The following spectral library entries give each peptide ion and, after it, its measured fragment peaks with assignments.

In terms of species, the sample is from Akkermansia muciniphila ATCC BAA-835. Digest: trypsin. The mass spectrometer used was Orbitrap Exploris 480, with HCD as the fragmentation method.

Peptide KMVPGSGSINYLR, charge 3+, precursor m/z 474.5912
mz:966.501; rel_int:56; annotation:y9
mz:948.484; rel_int:21; annotation:y9-H2O
mz:909.478; rel_int:31; annotation:y8
mz:857.452; rel_int:29; annotation:b9
mz:850.455; rel_int:27
mz:822.446; rel_int:72; annotation:y7
mz:804.436; rel_int:18; annotation:y7-H2O
mz:765.427; rel_int:82; annotation:y6
mz:744.371; rel_int:276; annotation:b8
mz:735.333; rel_int:18
mz:726.360; rel_int:166; annotation:b8-H2O
mz:716.376; rel_int:20; annotation:a8
mz:708.348; rel_int:25
mz:678.393; rel_int:193; annotation:y5
mz:661.372; rel_int:25; annotation:y5-NH3
mz:657.340; rel_int:127; annotation:b7
mz:645.297; rel_int:22
mz:639.331; rel_int:28; annotation:b7-H2O
mz:613.296; rel_int:24
mz:600.319; rel_int:42; annotation:b6
mz:582.306; rel_int:48; annotation:b6-H2O
mz:576.277; rel_int:134
mz:565.309; rel_int:999; annotation:y4
mz:548.283; rel_int:123; annotation:y4-NH3
mz:532.279; rel_int:52; annotation:y10^2
mz:523.274; rel_int:46; annotation:y10-H2O^2
mz:514.277; rel_int:30
mz:513.287; rel_int:84; annotation:b5
mz:469.251; rel_int:25
mz:453.246; rel_int:56
mz:451.267; rel_int:257; annotation:y3
mz:446.249; rel_int:17
mz:434.241; rel_int:19; annotation:y3-NH3
mz:406.228; rel_int:21
mz:397.717; rel_int:19
mz:391.196; rel_int:24; annotation:int. INY
mz:386.167; rel_int:72; annotation:int. PGSGS
mz:368.156; rel_int:58
mz:359.211; rel_int:212; annotation:b3
mz:350.183; rel_int:29
mz:342.182; rel_int:28; annotation:b3-NH3
mz:341.203; rel_int:43; annotation:b3-H2O
mz:320.168; rel_int:25; annotation:b7-H2O^2
mz:299.134; rel_int:29; annotation:int. PGSG
mz:291.657; rel_int:29; annotation:b6-H2O^2
mz:288.203; rel_int:92; annotation:y2
mz:283.214; rel_int:20
mz:278.114; rel_int:26; annotation:int. NY
mz:271.176; rel_int:35; annotation:y2-NH3
mz:266.133; rel_int:26
mz:250.119; rel_int:32; annotation:int. NY-CO
mz:239.115; rel_int:21
mz:228.134; rel_int:19; annotation:int. IN
mz:224.103; rel_int:22
mz:201.123; rel_int:21; annotation:int. SI
mz:183.149; rel_int:51
mz:175.119; rel_int:161; annotation:y1
mz:173.128; rel_int:66; annotation:int. SI-CO
mz:155.082; rel_int:20; annotation:int. PG
mz:147.113; rel_int:18
mz:136.075; rel_int:50; annotation:Y immonium
mz:129.102; rel_int:109
mz:110.071; rel_int:28
mz:102.055; rel_int:29
Confidence: firm

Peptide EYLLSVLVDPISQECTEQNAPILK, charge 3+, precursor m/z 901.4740
mz:1461.727; rel_int:162
mz:1460.703; rel_int:344; annotation:y13
mz:1420.824; rel_int:204
mz:1373.699; rel_int:160; annotation:y12
mz:1246.638; rel_int:158
mz:1245.613; rel_int:330; annotation:y11
mz:1172.145; rel_int:142
mz:1164.586; rel_int:123
mz:1128.587; rel_int:109
mz:1116.578; rel_int:502; annotation:y10
mz:1106.578; rel_int:111
mz:1099.574; rel_int:123
mz:1032.568; rel_int:127; annotation:b9
mz:1014.544; rel_int:166; annotation:b9-H2O
mz:1013.559; rel_int:245; annotation:y9
mz:999.533; rel_int:120; annotation:y18^2
mz:997.535; rel_int:151
mz:937.517; rel_int:117
mz:912.516; rel_int:182; annotation:y8
mz:892.471; rel_int:199
mz:844.467; rel_int:128
mz:836.432; rel_int:274
mz:835.920; rel_int:313; annotation:y15^2
mz:818.467; rel_int:157; annotation:b7
mz:800.456; rel_int:151; annotation:b7-H2O
mz:783.470; rel_int:292; annotation:y7
mz:753.404; rel_int:102
mz:710.916; rel_int:127
mz:705.383; rel_int:226; annotation:b6
mz:687.372; rel_int:374; annotation:b6-H2O
mz:655.408; rel_int:209; annotation:y6
mz:606.317; rel_int:115; annotation:b5
mz:588.307; rel_int:118; annotation:b5-H2O
mz:574.287; rel_int:359
mz:555.274; rel_int:114; annotation:int. PISQE
mz:541.371; rel_int:240; annotation:y5
mz:470.334; rel_int:999; annotation:y4
mz:461.204; rel_int:177
mz:406.197; rel_int:352; annotation:b3
mz:388.188; rel_int:156; annotation:b3-H2O
mz:381.252; rel_int:169
mz:353.255; rel_int:210
mz:328.187; rel_int:137; annotation:int. LVD
mz:326.175; rel_int:107
mz:324.228; rel_int:104; annotation:int. PIL
mz:300.192; rel_int:114; annotation:int. LSV
mz:298.178; rel_int:102; annotation:int. PIS
mz:293.113; rel_int:379; annotation:b2
mz:268.167; rel_int:179
mz:265.119; rel_int:179; annotation:a2
mz:260.196; rel_int:229; annotation:y2
mz:216.099; rel_int:139; annotation:int. SQ
mz:211.144; rel_int:235; annotation:int. PI
mz:201.125; rel_int:130; annotation:int. LS
mz:183.149; rel_int:448; annotation:int. PI-CO
mz:159.093; rel_int:180
mz:147.112; rel_int:221; annotation:y1
mz:136.076; rel_int:134; annotation:Y immonium
mz:130.087; rel_int:102; annotation:y1-NH3
mz:129.102; rel_int:529; annotation:y1-H2O
mz:120.081; rel_int:169
mz:110.071; rel_int:188
mz:102.055; rel_int:117; annotation:a1
mz:101.071; rel_int:104; annotation:Q immonium
Confidence: firm

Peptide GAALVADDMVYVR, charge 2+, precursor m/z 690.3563
mz:1277.647; rel_int:32
mz:1180.596; rel_int:70; annotation:y10
mz:1153.640; rel_int:103
mz:1152.641; rel_int:92
mz:1067.519; rel_int:519; annotation:y9
mz:1039.558; rel_int:250
mz:1022.528; rel_int:170
mz:968.451; rel_int:999; annotation:y8
mz:911.495; rel_int:289
mz:897.414; rel_int:311; annotation:y7
mz:894.487; rel_int:37
mz:893.473; rel_int:70
mz:783.399; rel_int:114
mz:782.410; rel_int:219
mz:775.915; rel_int:41
mz:775.416; rel_int:32
mz:681.866; rel_int:43
mz:669.366; rel_int:215
mz:667.357; rel_int:172; annotation:y5
mz:639.329; rel_int:49
mz:633.844; rel_int:74
mz:598.321; rel_int:45; annotation:b7
mz:581.298; rel_int:43
mz:576.822; rel_int:121
mz:559.304; rel_int:43
mz:556.284; rel_int:255
mz:536.317; rel_int:36; annotation:y4
mz:520.285; rel_int:54
mz:511.771; rel_int:75
mz:511.276; rel_int:38
mz:485.235; rel_int:36
mz:437.253; rel_int:81; annotation:y3
mz:419.223; rel_int:108
mz:412.256; rel_int:61; annotation:b5
mz:384.261; rel_int:67; annotation:a5
mz:371.192; rel_int:46
mz:367.234; rel_int:70
mz:341.220; rel_int:108
mz:313.187; rel_int:297; annotation:b4
mz:305.182; rel_int:35
mz:299.172; rel_int:60
mz:296.197; rel_int:57
mz:285.192; rel_int:213; annotation:a4
mz:268.166; rel_int:61
mz:254.150; rel_int:47
mz:244.165; rel_int:42
mz:242.150; rel_int:52
mz:228.134; rel_int:625
mz:213.160; rel_int:44; annotation:int. LV
mz:211.108; rel_int:72
mz:200.138; rel_int:118
mz:200.103; rel_int:524; annotation:b3
mz:185.165; rel_int:49; annotation:int. LV-CO
mz:185.129; rel_int:46; annotation:int. AL
mz:183.113; rel_int:72
mz:175.119; rel_int:106; annotation:y1
mz:157.134; rel_int:49; annotation:int. AL-CO
mz:155.082; rel_int:127
mz:147.113; rel_int:50
mz:129.102; rel_int:87
mz:129.066; rel_int:92; annotation:b2
mz:110.071; rel_int:94
mz:107.609; rel_int:34
mz:101.071; rel_int:61; annotation:a2
Confidence: firm

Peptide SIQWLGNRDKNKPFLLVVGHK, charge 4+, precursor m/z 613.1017
mz:1150.533; rel_int:62
mz:1149.538; rel_int:56
mz:1112.576; rel_int:59
mz:1009.618; rel_int:225; annotation:y9
mz:968.068; rel_int:72; annotation:y17^2
mz:926.518; rel_int:37
mz:912.556; rel_int:73; annotation:y8
mz:911.527; rel_int:65; annotation:y16^2
mz:877.417; rel_int:55
mz:855.951; rel_int:49
mz:854.930; rel_int:152
mz:854.440; rel_int:40
mz:847.470; rel_int:48
mz:819.411; rel_int:114
mz:813.423; rel_int:43
mz:799.433; rel_int:39
mz:796.416; rel_int:36
mz:791.944; rel_int:39
mz:765.506; rel_int:71; annotation:y7
mz:750.427; rel_int:301; annotation:y19^3
mz:744.754; rel_int:445
mz:744.423; rel_int:192
mz:738.753; rel_int:67
mz:735.397; rel_int:37
mz:725.874; rel_int:45
mz:707.740; rel_int:292; annotation:y18^3
mz:702.065; rel_int:128
mz:701.731; rel_int:58
mz:690.326; rel_int:65
mz:689.359; rel_int:71
mz:688.857; rel_int:56
mz:652.416; rel_int:106; annotation:y6
mz:645.714; rel_int:89; annotation:y17^3
mz:642.367; rel_int:44
mz:632.315; rel_int:59
mz:620.831; rel_int:63
mz:608.016; rel_int:89; annotation:y16^3
mz:607.312; rel_int:69
mz:602.345; rel_int:37
mz:559.068; rel_int:99
mz:558.819; rel_int:106
mz:558.571; rel_int:81
mz:557.297; rel_int:44
mz:556.802; rel_int:56
mz:548.277; rel_int:37
mz:539.334; rel_int:95; annotation:y5
mz:505.313; rel_int:100; annotation:y9^2
mz:440.261; rel_int:96; annotation:y4
mz:347.137; rel_int:38
mz:341.194; rel_int:58; annotation:y3
mz:329.181; rel_int:111; annotation:b3
mz:315.144; rel_int:39; annotation:int. QW
mz:287.150; rel_int:48; annotation:int. QW-CO
mz:284.170; rel_int:44; annotation:y2
mz:246.091; rel_int:52
mz:201.123; rel_int:180; annotation:b2
mz:199.180; rel_int:42
mz:173.128; rel_int:999; annotation:a2
mz:159.091; rel_int:59; annotation:W immonium
mz:147.113; rel_int:65; annotation:y1
mz:129.102; rel_int:211; annotation:y1-H2O
mz:110.071; rel_int:95; annotation:H immonium
mz:104.053; rel_int:82
mz:101.071; rel_int:146; annotation:Q immonium
Confidence: firm

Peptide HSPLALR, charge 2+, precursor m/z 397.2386
mz:798.405; rel_int:30
mz:680.328; rel_int:316
mz:675.368; rel_int:120
mz:674.366; rel_int:117
mz:673.363; rel_int:53
mz:666.393; rel_int:224
mz:662.314; rel_int:41
mz:656.409; rel_int:482; annotation:y6
mz:619.275; rel_int:34
mz:606.309; rel_int:202
mz:605.306; rel_int:62
mz:600.334; rel_int:69
mz:577.318; rel_int:148
mz:569.377; rel_int:999; annotation:y5
mz:563.248; rel_int:70
mz:559.337; rel_int:99
mz:558.336; rel_int:65
mz:552.352; rel_int:53; annotation:y5-NH3
mz:544.330; rel_int:34
mz:533.227; rel_int:30
mz:508.236; rel_int:30
mz:507.241; rel_int:77
mz:506.237; rel_int:53
mz:493.771; rel_int:74
mz:493.270; rel_int:58
mz:472.324; rel_int:51; annotation:y4
mz:421.137; rel_int:44
mz:403.128; rel_int:31
mz:402.237; rel_int:34
mz:388.677; rel_int:80
mz:388.229; rel_int:273; annotation:precursor-H2O^2
mz:388.181; rel_int:79
mz:379.724; rel_int:27
mz:367.181; rel_int:410
mz:361.245; rel_int:39
mz:359.238; rel_int:52; annotation:y3
mz:282.180; rel_int:42; annotation:int. PLA
mz:272.171; rel_int:32
mz:260.196; rel_int:53
mz:244.165; rel_int:36
mz:225.098; rel_int:506; annotation:b2
mz:197.104; rel_int:159; annotation:a2
mz:195.090; rel_int:33
mz:189.105; rel_int:49
mz:187.108; rel_int:67
mz:185.128; rel_int:44; annotation:int. LA
mz:183.148; rel_int:32
mz:180.077; rel_int:74
mz:179.092; rel_int:44
mz:175.119; rel_int:173; annotation:y1
mz:173.128; rel_int:27
mz:173.092; rel_int:27
mz:159.113; rel_int:208
mz:158.092; rel_int:29; annotation:y1-NH3
mz:157.133; rel_int:211; annotation:int. LA-CO
mz:152.082; rel_int:58
mz:147.113; rel_int:94
mz:143.118; rel_int:43
mz:138.066; rel_int:29
mz:136.076; rel_int:231
mz:130.086; rel_int:78
mz:129.102; rel_int:313
mz:120.081; rel_int:114
mz:110.071; rel_int:803; annotation:H immonium
Confidence: firm